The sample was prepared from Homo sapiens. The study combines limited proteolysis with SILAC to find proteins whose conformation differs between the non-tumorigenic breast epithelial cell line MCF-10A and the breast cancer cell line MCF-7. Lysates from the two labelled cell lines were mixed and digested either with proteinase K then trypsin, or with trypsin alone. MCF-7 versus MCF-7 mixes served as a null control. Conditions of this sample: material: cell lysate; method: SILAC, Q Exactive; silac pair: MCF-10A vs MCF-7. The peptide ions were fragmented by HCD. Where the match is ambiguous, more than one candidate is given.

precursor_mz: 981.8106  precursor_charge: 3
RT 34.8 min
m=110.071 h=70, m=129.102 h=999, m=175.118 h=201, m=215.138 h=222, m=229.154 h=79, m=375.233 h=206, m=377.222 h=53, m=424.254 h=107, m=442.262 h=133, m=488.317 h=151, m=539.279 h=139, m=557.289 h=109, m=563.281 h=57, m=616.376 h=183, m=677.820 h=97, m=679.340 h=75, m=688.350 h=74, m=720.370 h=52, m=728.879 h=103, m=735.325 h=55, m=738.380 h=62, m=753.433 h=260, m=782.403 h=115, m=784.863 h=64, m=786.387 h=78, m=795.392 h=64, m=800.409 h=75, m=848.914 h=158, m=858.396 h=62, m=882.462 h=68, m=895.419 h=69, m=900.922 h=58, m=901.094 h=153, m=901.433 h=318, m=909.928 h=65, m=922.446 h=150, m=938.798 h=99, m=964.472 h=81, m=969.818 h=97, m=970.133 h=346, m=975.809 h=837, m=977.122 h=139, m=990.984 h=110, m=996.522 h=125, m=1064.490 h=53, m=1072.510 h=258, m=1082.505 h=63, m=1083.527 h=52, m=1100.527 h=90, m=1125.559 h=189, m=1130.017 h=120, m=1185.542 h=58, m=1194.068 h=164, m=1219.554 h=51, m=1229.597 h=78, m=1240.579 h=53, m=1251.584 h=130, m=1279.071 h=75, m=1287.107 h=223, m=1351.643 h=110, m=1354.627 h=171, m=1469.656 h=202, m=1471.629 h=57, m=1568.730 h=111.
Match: ELKADKDYHFKVDNDENEHQLSLR
Estimated confidence: 99%
Molecular formula: C127H195N37O44
Monoisotopic mass: 2942.4159 Da
Matched intensity: 74%
Cleavages seen: 22 of 23
Protein match: Nucleophosmin (NPM1, P06748)
Protein's organism: Homo sapiens
Neutral mass: 2942.410 Da
What each peak is: 110.07 -> Imm-H, 175.12 -> y1, 215.14 -> a2, 375.23 -> y3, 377.22 -> y6²⁺, 424.25 -> b4-H2O, 442.26 -> b4, 488.32 -> y4, 539.28 -> b5-H2O, 557.29 -> b5, 563.28 -> y9²⁺, 616.38 -> y5, 677.82 -> y11²⁺, 679.34 -> b11-H2O²⁺, 688.35 -> b11²⁺, 728.88 -> b12-H2O²⁺, 735.33 -> y12²⁺, 753.43 -> y6, 782.40 -> b7-H2O, 784.86 -> y13²⁺, 786.39 -> b13-H2O²⁺, 795.39 -> b13²⁺, 800.41 -> b7, 848.91 -> y14²⁺, 858.40 -> y21³⁺, 882.46 -> y7, 900.92 -> b15-H2O²⁺, 901.09 -> y22³⁺, 901.43 -> b15-NH3²⁺, 909.93 -> b15²⁺, 922.45 -> y15²⁺, 938.80 -> y23³⁺, 975.81 -> p-H2O³⁺, 990.98 -> y16²⁺, 996.52 -> y8, 1072.51 -> y17²⁺, 1100.53 -> b9, 1125.56 -> y9, 1130.02 -> y18²⁺, 1185.54 -> y19-NH3²⁺, 1194.07 -> y19²⁺, 1219.55 -> b20-H2O²⁺, 1229.60 -> b10-H2O, 1240.58 -> y10, 1251.58 -> y20²⁺, 1287.11 -> y21²⁺, 1354.63 -> y11, 1469.66 -> y12, 1568.73 -> y13